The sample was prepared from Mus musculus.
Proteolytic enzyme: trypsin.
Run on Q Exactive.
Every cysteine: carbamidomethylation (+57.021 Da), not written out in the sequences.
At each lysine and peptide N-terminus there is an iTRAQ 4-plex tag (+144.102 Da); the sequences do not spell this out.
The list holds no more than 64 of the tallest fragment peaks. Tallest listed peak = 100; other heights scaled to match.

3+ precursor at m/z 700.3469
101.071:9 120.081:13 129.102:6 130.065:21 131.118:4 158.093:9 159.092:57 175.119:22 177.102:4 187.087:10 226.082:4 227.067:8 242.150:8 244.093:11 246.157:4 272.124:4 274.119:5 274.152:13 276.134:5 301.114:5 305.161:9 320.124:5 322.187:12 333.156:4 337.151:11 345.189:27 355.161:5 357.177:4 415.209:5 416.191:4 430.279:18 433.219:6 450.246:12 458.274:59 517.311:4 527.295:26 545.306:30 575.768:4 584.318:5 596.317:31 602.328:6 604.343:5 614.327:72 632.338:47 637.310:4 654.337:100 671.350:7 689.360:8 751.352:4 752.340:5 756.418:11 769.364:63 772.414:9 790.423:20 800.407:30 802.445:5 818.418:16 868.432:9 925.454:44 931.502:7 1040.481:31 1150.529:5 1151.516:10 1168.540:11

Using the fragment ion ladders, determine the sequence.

In neutral form, the 3+ precursor at m/z 700.3469 has a mass of 2098.019 Da.

y series (read from the C-terminus; start 19.018, water plus a proton):
y1 175.119: +156.101 = R
y2 322.187: +147.068 = F
y3 450.246: +128.059 = Q
y5 654.337: +204.091 = perhaps F + G (order unknown)
y6 769.364: +115.027 = D
y7 868.432: +99.068 = V
y8 925.454: +57.022 = G
y9 1040.481: +115.027 = D
y10 1168.540: +128.059 = Q
What remains between the final y ion and the whole peptide (MH+)? 930.49 = a stretch of undetermined residues

b-ion series, N-terminus onward, starting at 1.007 (a proton):
b1 274.152: +273.145 = E with the terminal +144.10
b2 345.189: +71.037 = A
b3 458.274: +113.085 = L/I
b4 545.306: +87.032 = S
b5 632.338: +87.032 = S
b6 818.418: +186.080 = W
b7 931.502: +113.084 = L/I

Result: EALSSWLQDGVD<204.091>QFR, incomplete where a mass is shown. I and L are not distinguished.

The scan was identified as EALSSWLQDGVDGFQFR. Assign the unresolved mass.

GF accounts for the 204.091 gap (calc. 204.090).
Its calculated mass is 2098.024 Da, and the precursor gives 2098.019.

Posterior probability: 99%
Annotation: 101.07: imm Q, 120.08: imm F, 158.09: y1-NH3, 159.09: imm W, 175.12: y1, 242.15: internal-LQ, 244.09: internal-QD, 246.16: a1, 272.12: internal-DGV, 274.12: internal-SW, 274.15: b1, 276.13: internal-FQ, 301.11: internal-QDG, 305.16: y2-NH3, 320.12: internal-DGF, 322.19: y2, 333.16: internal-GFQ, 345.19: b2, 357.18: internal-LQD, 430.28: a3, 433.22: y3-NH3, 450.25: y3, 458.27: b3, 517.31: a4, 527.30: b4-H2O, 545.31: b4, 575.77: y10-H2O^2+, 604.34: a5, 614.33: b5-H2O, 632.34: b5, 637.31: y5-NH3, 654.34: y5, 751.35: y6-H2O, 752.34: y6-NH3, 769.36: y6, 790.42: a6, 800.41: b6-H2O, 818.42: b6, 868.43: y7, 925.45: y8, 931.50: b7, 1040.48: y9, 1150.53: y10-H2O, 1151.52: y10-NH3, 1168.54: y10